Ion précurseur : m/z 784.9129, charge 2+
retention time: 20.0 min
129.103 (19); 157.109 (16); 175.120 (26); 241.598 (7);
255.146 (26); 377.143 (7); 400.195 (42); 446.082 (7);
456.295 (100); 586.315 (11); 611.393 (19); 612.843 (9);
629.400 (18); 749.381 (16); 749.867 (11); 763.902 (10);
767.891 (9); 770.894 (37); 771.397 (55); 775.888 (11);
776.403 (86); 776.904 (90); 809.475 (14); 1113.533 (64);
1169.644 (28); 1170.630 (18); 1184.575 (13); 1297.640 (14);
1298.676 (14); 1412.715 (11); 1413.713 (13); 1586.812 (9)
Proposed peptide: RQDSVQNGLDALPR (0.90)
Modifications: none
Molecular formula: C64H109N23O23
Precursor mass error: +2.9 ppm
Matched intensity: 64%
Cleavages seen: 6 of 13
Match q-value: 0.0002
Order not fixed by the main ion series: Q2-D3, S4-D10
Ions assigned: y1 (175.120) | y4 (456.295) | y11 (1169.644) | y13 (1412.715) | b3 (400.195) | b10 (1113.533) | b11 (1184.575) | b12 (1297.640) | y1-H2O (157.109) | y2-NH3 (255.146) | precursor-NH3++ (776.403) | precursor-NH3++ isotope (776.904) | y13 isotope (1413.713)

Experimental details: Experimental condition: material: cells; genotype: wild type; treatment: electron donor: ethanol; dose: 20 mM; medium: sulfate basal medium with cobalt and vitamin B12; time: mid-exponential phase. Peptides were generated by digestion with trypsin. Precursors were fragmented using HCD; instrument: Orbitrap Exploris 480.